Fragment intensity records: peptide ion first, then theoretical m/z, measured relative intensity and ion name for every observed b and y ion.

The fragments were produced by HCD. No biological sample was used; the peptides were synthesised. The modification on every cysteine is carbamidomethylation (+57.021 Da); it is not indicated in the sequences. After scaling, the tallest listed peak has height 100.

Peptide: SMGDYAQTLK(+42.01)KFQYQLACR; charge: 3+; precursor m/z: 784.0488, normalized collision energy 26
1066.533 / 100 [y17++];
898.977 / 40 [y14++];
980.509 / 30 [y15++];
799.430 / 27 [y12++];
810.393 / 22 [y6+];
863.459 / 21 [y13++];
219.080 / 20 [b2+];
607.311 / 15 [y9++];
692.364 / 15 [y10++];
1085.520 / 15 [y8+];
647.329 / 14 [y5+];
1038.023 / 13 [y16++];
391.128 / 12 [b4+];
748.906 / 12 [y11++];
938.451 / 12 [y7+];
519.271 / 10 [y4+];
406.187 / 9 [y3+];
276.101 / 6 [b3+];
1213.615 / 6 [y9+];
554.192 / 5 [b5+];
335.150 / 4 [y2+];
625.229 / 4 [b6+];
1383.720 / 4 [y10+];
175.119 / 3 [y1+];
1137.525 / 3 [b10+];
405.700 / 2 [y6++];
753.287 / 2 [b7+];
770.877 / 2 [b13++];
972.980 / 2 [b16++];
1412.688 / 1 [b12+]

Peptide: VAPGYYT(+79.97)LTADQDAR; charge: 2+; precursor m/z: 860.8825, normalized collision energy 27
775.830 / 100 [y13++];
246.156 / 10 [y2+];
675.306 / 8 [y6+];
811.348 / 7 [y14++];
889.437 / 7 [y8+];
1233.515 / 5 [y10+];
489.242 / 4 [y4+];
175.119 / 3 [y1+];
488.250 / 3 [b5+];
604.269 / 3 [y5+];
651.314 / 3 [b6+];
1070.451 / 3 [y9+];
171.113 / 2 [b2+];
1550.652 / 2 [y13+];
361.183 / 1 [y3+]

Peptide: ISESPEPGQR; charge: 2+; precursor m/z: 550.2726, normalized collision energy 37
457.252 / 100 [y4+];
683.347 / 59 [y6+];
770.379 / 30 [y7+];
986.454 / 26 [y9+];
201.123 / 19 [b2+];
899.422 / 17 [y8+];
342.177 / 13 [y6++];
175.119 / 9 [y1+];
586.294 / 6 [y5+];
360.199 / 3 [y3+];
385.693 / 3 [y7++];
330.166 / 2 [b3+];
417.198 / 2 [b4+];
303.178 / 1 [y2+]

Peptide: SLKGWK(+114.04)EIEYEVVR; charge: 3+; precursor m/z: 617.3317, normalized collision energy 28
794.404 / 100 [y6+];
665.362 / 89 [y5+];
825.436 / 36 [y12++];
502.298 / 32 [y4+];
907.488 / 30 [y7+];
943.500 / 22 [b7+];
1036.531 / 20 [y8+];
373.256 / 18 [y3+];
572.319 / 17 [b5+];
528.795 / 15 [b8++];
472.253 / 14 [b7++];
201.123 / 13 [b2+];
593.317 / 12 [b9++];
639.838 / 11 [y9++];
761.388 / 9 [y11++];
814.457 / 9 [b6+];
274.187 / 8 [y2+];
175.119 / 7 [y1+];
386.240 / 6 [b4+];
407.732 / 6 [b6++];
1056.584 / 6 [b8+];
333.184 / 4 [y5++];
454.248 / 4 [y7++];
674.848 / 4 [b10++];
732.878 / 4 [y10++];
1185.626 / 4 [b9+];
329.218 / 3 [b3+];
739.370 / 2 [b11++];
788.904 / 1 [b12++];
838.438 / 1 [b13++];
881.978 / 1 [y13++];
1278.669 / 1 [y9+]

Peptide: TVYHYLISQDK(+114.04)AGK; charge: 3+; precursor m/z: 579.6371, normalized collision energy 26
777.393 / 100 [b6+];
847.427 / 92 [y7+];
768.894 / 61 [y12++];
632.336 / 56 [y5+];
760.395 / 41 [y6+];
890.477 / 38 [b7+];
424.217 / 30 [y7++];
201.123 / 24 [b2+];
664.309 / 23 [b5+];
517.309 / 22 [y4+];
960.511 / 17 [y8+];
275.171 / 15 [y3+];
204.134 / 13 [y2+];
687.362 / 11 [y11++];
389.200 / 10 [b6++];
501.246 / 9 [b4+];
480.759 / 8 [y8++];
489.258 / 8 [b8++];
1236.658 / 8 [y10+];
445.742 / 7 [b7++];
977.509 / 7 [b8+];
147.113 / 6 [y1+];
380.701 / 6 [y6++];
818.428 / 5 [y13++];
1073.595 / 4 [y9+];
1220.595 / 4 [b10+];
259.158 / 2 [y4++];
332.658 / 2 [b5++];
731.870 / 2 [b11++];
1105.568 / 2 [b9+]

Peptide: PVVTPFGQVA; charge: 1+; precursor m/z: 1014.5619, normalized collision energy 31
618.325 / 100 [y6+];
719.372 / 29 [y7+];
397.245 / 27 [b4+];
197.128 / 24 [b2+];
296.197 / 23 [b3+];
826.446 / 17 [b8+];
925.514 / 15 [b9+];
494.297 / 8 [b5+];
641.366 / 8 [b6+];
698.387 / 5 [b7+];
374.203 / 4 [y4+];
189.123 / 3 [y2+]